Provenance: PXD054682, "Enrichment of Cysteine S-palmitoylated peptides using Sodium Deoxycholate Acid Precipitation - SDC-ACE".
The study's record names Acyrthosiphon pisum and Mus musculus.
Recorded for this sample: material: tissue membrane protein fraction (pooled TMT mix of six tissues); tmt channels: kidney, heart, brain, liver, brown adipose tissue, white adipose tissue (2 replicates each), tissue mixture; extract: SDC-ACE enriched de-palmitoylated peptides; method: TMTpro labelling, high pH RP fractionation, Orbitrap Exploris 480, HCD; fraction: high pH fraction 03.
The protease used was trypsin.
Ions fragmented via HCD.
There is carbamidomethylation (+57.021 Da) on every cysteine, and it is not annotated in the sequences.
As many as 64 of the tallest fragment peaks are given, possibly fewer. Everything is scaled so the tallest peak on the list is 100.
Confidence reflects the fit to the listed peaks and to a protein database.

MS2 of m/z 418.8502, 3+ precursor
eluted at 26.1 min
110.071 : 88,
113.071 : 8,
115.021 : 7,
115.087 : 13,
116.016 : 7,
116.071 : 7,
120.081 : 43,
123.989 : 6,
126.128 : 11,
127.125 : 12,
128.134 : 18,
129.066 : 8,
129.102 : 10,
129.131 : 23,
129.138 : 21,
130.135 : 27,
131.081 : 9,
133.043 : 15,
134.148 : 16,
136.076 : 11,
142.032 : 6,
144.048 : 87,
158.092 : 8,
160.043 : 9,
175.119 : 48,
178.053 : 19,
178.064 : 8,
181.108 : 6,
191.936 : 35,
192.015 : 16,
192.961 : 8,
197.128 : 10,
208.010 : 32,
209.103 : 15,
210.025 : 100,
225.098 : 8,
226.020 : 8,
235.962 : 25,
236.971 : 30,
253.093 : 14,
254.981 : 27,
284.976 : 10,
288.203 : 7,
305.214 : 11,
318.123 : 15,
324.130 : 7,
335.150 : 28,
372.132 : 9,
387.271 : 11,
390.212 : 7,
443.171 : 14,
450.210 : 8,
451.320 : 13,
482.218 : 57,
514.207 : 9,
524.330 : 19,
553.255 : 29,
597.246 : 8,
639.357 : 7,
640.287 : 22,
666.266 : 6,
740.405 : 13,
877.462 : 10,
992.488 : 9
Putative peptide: M(+15.99)SHAATSAFCR
Match confidence: 99%
Theoretical neutral mass: 1253.5281 Da
Precursor error: +0.5 ppm
Explained intensity: 33%
Source protein: Disco interacting protein 2 homolog C (Dip2c, E9PWR4)
Measured neutral mass: 1253.529 Da
Residues whose order the peaks leave open: M1-H3
Interpreted peaks:
mz,ion
175.12,y1
335.15,y2
482.22,y3
553.26,y4
640.29,y5
372.13,b3
443.17,b4
514.21,b5
158.09,y1-17
318.12,y2-17
450.21,b5-64
597.25,b6-18
110.07,Imm-H
120.08,Imm-F
133.04,Imm-C(cam)
Probable second peptide in the scan: ACQIAHDHTDHVIR (4+, m/z 418.96): y2 288.20, y3 387.27, y4 524.33, y5 639.36, y6 740.41, y7 877.46, y8 992.49